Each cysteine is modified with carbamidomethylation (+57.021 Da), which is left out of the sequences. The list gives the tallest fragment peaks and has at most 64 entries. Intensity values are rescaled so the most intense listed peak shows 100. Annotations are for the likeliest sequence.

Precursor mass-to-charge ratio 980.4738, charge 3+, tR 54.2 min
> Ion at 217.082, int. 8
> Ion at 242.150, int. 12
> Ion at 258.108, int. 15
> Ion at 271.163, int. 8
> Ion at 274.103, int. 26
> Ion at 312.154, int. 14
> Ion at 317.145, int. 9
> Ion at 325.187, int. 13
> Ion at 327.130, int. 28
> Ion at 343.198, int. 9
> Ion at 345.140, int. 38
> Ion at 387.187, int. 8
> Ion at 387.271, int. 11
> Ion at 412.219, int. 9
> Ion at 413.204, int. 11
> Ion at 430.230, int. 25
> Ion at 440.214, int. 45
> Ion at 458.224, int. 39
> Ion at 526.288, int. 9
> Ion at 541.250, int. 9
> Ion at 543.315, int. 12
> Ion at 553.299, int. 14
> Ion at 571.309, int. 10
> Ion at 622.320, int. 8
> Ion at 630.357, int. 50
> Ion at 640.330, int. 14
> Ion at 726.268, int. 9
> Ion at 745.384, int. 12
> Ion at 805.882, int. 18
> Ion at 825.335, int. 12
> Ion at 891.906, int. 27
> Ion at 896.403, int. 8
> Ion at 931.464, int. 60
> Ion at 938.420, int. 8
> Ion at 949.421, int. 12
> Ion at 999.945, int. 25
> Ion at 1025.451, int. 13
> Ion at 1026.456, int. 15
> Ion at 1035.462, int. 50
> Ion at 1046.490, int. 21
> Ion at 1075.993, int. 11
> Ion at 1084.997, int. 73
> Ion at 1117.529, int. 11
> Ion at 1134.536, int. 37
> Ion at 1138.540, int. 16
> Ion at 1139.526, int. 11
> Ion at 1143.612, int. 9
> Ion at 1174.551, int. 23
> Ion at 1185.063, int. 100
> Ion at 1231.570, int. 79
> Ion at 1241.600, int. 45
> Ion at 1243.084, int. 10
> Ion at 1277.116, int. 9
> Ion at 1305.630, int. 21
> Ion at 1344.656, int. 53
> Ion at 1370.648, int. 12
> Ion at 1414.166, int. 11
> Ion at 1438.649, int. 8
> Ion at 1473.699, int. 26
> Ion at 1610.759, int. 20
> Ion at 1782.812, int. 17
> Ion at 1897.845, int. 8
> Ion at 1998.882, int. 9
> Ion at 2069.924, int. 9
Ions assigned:
* 387.271 = y(3)
* 630.357 = y(5)
* 745.384 = y(6)
* 931.464 = y(7)
* 1046.490 = y(8)
* 1117.529 = y(9)
* 1174.551 = y(10)
* 1231.570 = y(11)
* 1344.656 = y(12)
* 1473.699 = y(13)
* 1610.759 = y(14)
* 805.882 = y(14) 2+
* 1782.812 = y(16)
* 891.906 = y(16) 2+
* 1897.845 = y(17)
* 949.421 = y(17) 2+
* 1998.882 = y(18)
* 999.945 = y(18) 2+
* 2069.924 = y(19)
* 1035.462 = y(19) 2+
* 1084.997 = y(20) 2+
* 1134.536 = y(21) 2+
* 1185.063 = y(22) 2+
* 1241.600 = y(23) 2+
* 1277.116 = y(24) 2+
* 1305.630 = y(25) 2+
* 387.187 = b(4)
* 458.224 = b(5)
* 571.309 = b(6)
* 1026.456 = y(19)-H2O 2+
* 1075.993 = y(20)-H2O 2+
* 312.154 = b(3)-H2O
* 440.214 = b(5)-H2O
* 553.299 = b(6)-H2O
* 430.230 = a(5)
* 543.315 = a(6)
* 217.082 = int. SE
* 242.150 = int. GAI
* 258.108 = int. EGA
* 274.103 = int. SEG
* 343.198 = int. GAIT
* 345.140 = int. SEGA
Peptide: LSEGAITVVATDGDHELGGADWDNELVR (prob. 99%)
Mods: none; Chemical formula: C125H195N35O47; Theoretical neutral mass: 2938.3945 Da; Precursor mass error: +1.7 ppm; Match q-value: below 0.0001; From protein: Uncharacterized protein (FRAAL5893, Q0RDF1); Protein positions: 187-214; Species: Frankia alni; Measured neutral mass: 2938.400 Da; Order not fixed by the main ion series: L1-E3, G13-D14, N24-E25, L26-R28

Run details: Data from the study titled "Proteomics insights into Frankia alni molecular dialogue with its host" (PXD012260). The sample material stems from Frankia alni ACN14a. Conditions of this sample: strain: ACN14a. Digestion of the proteins employed trypsin. Source instrument: Q Exactive.